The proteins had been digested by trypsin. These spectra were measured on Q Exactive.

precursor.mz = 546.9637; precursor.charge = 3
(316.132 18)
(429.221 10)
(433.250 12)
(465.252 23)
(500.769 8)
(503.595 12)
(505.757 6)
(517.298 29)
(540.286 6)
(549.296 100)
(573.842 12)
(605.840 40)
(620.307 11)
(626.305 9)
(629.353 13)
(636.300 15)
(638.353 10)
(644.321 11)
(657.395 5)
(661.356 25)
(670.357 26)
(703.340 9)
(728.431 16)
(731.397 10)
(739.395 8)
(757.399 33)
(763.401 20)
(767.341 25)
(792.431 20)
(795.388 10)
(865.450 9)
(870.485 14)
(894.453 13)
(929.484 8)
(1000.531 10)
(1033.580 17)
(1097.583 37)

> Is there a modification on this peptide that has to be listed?
Yes, modified as follows: oxidation on M9.

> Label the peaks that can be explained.
y8 = 792.431, y9 = 929.484, y9(2+) = 465.252, y10 = 1000.531, y10(2+) = 500.769, y11 = 1097.583, y11(2+) = 549.296, y12(2+) = 605.840, y13(2+) = 670.357, y14(2+) = 763.401, b3 = 429.221, y7-CH4SO = 657.395, y8-CH4SO = 728.431, y9-CH4SO(2+) = 433.250, y11-CH4SO = 1033.580, y11-CH4SO(2+) = 517.298, y11-H2O(2+) = 540.286, y12-CH4SO(2+) = 573.842, y13-H2O(2+) = 661.356, y14-CH4SO(2+) = 731.397, int(WE) = 316.132

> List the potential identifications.
1) IWELPAHAM(+15.99)TGLVGK (confidence 99%)
Another precursor seems to contribute: GAPHPPSLLM(+15.99)ADTWK/3 at m/z 546.28, with y5 = 620.307, b7 = 644.321, b8 = 757.399, y6 = 767.341, b9 = 870.485